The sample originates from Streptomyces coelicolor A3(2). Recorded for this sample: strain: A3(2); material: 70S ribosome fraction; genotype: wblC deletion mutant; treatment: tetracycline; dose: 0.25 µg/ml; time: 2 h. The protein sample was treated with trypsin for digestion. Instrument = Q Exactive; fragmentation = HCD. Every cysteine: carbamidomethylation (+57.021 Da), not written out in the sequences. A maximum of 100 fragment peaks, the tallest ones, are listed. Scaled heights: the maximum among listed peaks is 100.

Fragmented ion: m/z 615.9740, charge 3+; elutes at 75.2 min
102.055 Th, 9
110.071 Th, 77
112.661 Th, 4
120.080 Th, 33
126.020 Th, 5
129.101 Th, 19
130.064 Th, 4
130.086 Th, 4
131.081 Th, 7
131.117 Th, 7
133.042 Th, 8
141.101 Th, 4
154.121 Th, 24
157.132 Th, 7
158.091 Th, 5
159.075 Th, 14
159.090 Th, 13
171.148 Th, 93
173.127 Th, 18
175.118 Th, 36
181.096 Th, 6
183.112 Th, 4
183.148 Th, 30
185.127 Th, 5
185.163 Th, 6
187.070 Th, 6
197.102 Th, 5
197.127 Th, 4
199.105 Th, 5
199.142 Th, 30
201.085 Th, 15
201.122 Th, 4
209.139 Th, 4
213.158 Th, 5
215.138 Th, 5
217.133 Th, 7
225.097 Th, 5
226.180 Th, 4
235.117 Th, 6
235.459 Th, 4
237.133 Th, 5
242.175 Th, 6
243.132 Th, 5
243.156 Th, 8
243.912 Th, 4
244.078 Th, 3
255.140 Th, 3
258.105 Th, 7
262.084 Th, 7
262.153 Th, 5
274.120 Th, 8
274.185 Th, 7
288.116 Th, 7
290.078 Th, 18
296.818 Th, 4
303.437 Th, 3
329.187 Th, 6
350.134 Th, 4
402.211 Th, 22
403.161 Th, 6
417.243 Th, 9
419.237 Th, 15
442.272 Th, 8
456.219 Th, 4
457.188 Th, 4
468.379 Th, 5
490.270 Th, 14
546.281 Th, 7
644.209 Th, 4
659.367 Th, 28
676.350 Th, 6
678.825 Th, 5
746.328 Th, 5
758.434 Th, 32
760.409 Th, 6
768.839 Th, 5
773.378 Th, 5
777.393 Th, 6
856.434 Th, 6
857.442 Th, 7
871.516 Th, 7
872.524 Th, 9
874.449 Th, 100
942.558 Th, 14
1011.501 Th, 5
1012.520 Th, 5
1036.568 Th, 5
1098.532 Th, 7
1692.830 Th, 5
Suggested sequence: VVICEFSHPTWAPFR
Certainty: high
Error: -1.6 ppm | Explained intensity: 56% | Bond coverage: 9 of 14 | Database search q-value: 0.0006 | From protein: Demethylmenaquinone methyltransferase (menG, Q9XAP8) | Position in protein: 145-159 | Species: Streptomyces coelicolor | Residues whose order the peaks leave open: I3-F6, P13-F14
Fragment matches: 175.118 -> y1, 419.237 -> y3, 490.270 -> y4, 676.350 -> y5, 777.393 -> y6, 874.449 -> y7, 1011.501 -> y8, 1098.532 -> y9, 199.142 -> b2, 678.825 -> b11++, 158.091 -> y1-NH3, 402.211 -> y3-NH3, 856.434 -> y7-H2O, 171.148 -> a2, 181.096 -> internal PT-H2O, 185.163 -> internal VI-CO, 197.102 -> internal SH-CO, 199.105 -> internal PT, 213.158 -> internal VI, 225.097 -> internal SH, 235.117 -> internal HP, 262.084 -> internal CE-CO, 274.120 -> internal IC, 290.078 -> internal CE, 403.161 -> internal ICE, 456.219 -> internal PTWA, 102.055 -> imm(E), 110.071 -> imm(H), 120.080 -> imm(F), 133.042 -> imm(C(cam)), 159.090 -> imm(W), 857.442 -> y7-H2O 13C
Likely interfering peptide: TGEALVIELER [z=2] - 159.075 -> b2, 288.116 -> b3, 417.243 -> y3, 546.281 -> y4, 659.367 -> y5, 758.434 -> y6, 871.516 -> y7